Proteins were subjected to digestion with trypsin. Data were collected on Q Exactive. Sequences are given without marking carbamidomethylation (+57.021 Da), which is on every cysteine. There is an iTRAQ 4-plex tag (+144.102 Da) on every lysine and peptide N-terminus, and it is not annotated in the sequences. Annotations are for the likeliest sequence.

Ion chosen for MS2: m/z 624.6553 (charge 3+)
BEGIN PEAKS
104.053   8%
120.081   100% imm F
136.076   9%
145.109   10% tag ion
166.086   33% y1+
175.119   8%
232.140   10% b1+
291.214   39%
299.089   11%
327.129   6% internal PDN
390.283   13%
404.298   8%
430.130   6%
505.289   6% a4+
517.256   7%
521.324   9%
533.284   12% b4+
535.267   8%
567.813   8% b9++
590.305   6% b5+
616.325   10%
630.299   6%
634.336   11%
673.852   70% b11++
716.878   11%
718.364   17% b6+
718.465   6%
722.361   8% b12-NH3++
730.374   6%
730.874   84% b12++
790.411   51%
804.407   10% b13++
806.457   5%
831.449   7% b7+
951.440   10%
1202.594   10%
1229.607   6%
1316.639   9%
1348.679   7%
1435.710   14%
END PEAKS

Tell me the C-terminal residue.
F (phenylalanine).

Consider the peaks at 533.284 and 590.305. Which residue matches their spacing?
Gap: 57.021 | Match: glycine (G) | Residue mass: 57.021

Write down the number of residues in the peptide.
Residue count: 15.

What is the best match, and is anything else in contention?
#1 SGPFGQIFRPDNFVF: 99%

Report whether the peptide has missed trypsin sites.
There are none.

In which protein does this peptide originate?
Tubulin beta-4A chain (Tubb4a, Q9D6F9), residues 78 to 92; the same sequence is also encoded elsewhere (other genes: 4).